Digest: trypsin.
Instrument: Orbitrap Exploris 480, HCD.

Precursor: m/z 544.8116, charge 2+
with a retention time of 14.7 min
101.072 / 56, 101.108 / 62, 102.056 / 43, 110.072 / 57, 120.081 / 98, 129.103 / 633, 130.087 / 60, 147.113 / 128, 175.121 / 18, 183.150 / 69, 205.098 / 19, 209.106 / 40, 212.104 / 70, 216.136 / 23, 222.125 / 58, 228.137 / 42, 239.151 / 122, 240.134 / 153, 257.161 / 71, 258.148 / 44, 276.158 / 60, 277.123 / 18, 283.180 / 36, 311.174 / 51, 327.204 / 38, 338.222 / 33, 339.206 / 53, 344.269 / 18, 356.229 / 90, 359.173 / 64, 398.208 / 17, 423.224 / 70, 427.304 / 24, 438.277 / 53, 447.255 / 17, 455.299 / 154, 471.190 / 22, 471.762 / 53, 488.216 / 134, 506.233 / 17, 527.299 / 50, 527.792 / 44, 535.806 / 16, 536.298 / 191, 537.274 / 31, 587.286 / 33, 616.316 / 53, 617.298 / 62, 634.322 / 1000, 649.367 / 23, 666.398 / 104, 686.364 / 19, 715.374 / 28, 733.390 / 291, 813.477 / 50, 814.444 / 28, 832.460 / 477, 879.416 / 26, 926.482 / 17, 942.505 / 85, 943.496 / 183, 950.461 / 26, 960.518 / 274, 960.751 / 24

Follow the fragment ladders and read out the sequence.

The precursor ion (m/z 544.8116, charge 2+) has a neutral mass of 1087.609 Da.

Series: y; read from: C-terminus; start: water plus a proton (19.018):
y1 147.113: +128.095 = K
y2 276.158: +129.045 = E
y3 423.224: +147.066 = F
y4 537.274: +114.050 = N
y5 634.322: +97.048 = P
y6 733.390: +99.068 = V
y7 832.460: +99.070 = V
y8 960.518: +128.058 = Q
The last y ion falls 128.10 short of MH+, which corresponds to K

b ladder from the N-terminus, baseline proton = 1.007:
b2 257.161: +256.154 = a gap, perhaps K + Q
b3 356.229: +99.068 = V
b4 455.299: +99.070 = V
b6 666.398: +211.099 = a gap, perhaps N + P
b8 942.505: +276.107 = a gap, perhaps E + F
Spacing between the final b ion and MH+ minus water: 128.10 = K

Sequence matched: KQVVPNFEK (theoretical mass 1087.603 Da).

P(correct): 99%
Explained peaks:
- 634.322: y5
- 129.103: y1-18
- 832.460: y7
- 733.390: y6
- 960.518: y8
- 536.298: precursor-17(2+)
- 943.496: y8-17
- 455.299: b4
- 240.134: b2-17
- 488.216: int PNFE
- 147.113: y1
- 239.151: b2-18
- 666.398: b6
- 120.081: Imm-F
- 356.229: b3
- 942.505: b8
- 257.161: b2
- 212.104: int PN
- 423.224: y3
- 359.173: int PNF
- 101.108: a1
- 617.298: y5-17
- 276.158: y2
- 130.087: y1-17
- 101.072: Imm-Q
- 471.762: b8(2+)
- 616.316: y5-18
- 438.277: b4-17
- 339.206: b3-17
- 311.174: int VPN
- 258.148: y2-18
- 102.056: Imm-E
- 228.137: int QV
- 327.204: int QVV
- 338.222: b3-18
- 537.274: y4
- 814.444: y7-18
- 715.374: y6-18
- 427.304: a4
- 649.367: b6-17
- 535.806: precursor-18(2+)